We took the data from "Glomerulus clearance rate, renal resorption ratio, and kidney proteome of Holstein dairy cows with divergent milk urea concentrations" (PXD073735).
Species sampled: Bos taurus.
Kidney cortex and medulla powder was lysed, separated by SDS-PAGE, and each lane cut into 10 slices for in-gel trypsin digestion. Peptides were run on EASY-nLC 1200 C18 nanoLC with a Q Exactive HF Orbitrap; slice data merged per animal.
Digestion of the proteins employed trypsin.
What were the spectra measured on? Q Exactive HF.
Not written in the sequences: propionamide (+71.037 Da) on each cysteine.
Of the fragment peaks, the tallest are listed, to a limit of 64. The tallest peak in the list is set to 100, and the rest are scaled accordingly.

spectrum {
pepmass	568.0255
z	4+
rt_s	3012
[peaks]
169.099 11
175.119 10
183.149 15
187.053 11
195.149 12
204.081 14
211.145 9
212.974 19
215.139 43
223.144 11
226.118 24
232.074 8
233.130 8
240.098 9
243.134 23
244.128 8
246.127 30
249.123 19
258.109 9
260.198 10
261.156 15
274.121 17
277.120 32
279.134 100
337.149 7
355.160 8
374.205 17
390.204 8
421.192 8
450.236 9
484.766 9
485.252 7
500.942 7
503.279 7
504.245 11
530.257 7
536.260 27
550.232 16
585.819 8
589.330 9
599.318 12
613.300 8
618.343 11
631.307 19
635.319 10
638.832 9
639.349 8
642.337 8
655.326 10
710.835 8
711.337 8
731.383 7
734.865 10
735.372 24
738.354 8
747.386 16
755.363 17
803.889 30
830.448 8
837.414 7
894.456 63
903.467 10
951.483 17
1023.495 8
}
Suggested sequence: CVFELPAEN(deam)DKPHDVEINK (95%)
PTMs: deamidation on N9 | Elemental formula: C99H153N25O34S | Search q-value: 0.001
Labelled peaks:
  261.156 y2
  503.279 y4
  951.483 y8
  655.326 y11^2
  755.363 y13^2
  803.889 y14^2
  536.260 y14^3
  274.121 b2
  421.192 b3
  550.232 b4
  244.128 y2-NH3
  837.414 y7-NH3
  710.835 y12-H2O^2
  711.337 y12-NH3^2
  246.127 a2
  390.204 internal-FEL